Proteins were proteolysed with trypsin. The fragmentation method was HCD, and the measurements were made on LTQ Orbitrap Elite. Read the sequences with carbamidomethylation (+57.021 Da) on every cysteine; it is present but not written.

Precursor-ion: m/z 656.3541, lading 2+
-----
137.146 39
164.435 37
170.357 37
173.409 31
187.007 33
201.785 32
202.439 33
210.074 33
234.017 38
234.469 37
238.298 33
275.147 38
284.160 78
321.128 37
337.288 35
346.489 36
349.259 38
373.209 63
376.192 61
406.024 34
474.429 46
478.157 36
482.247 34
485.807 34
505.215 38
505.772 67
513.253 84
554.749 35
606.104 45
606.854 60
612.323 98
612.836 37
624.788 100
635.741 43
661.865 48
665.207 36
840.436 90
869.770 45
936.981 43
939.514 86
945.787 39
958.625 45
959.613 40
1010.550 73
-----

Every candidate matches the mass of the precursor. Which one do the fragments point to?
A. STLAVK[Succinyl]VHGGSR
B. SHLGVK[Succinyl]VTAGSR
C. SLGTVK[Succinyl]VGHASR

A, peptide STLAVK[Succinyl]VHGGSR. Count of matched b and y ions: 9 for A, 1 for B and 1 for C.

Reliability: 90%
Ions assigned: b3-H2O 284.160; b4 373.209; y4 376.192; y9^2 505.772; y5 513.253; y6 612.323; y11^2 612.836; y7 840.436; y8 939.514; y9 1010.550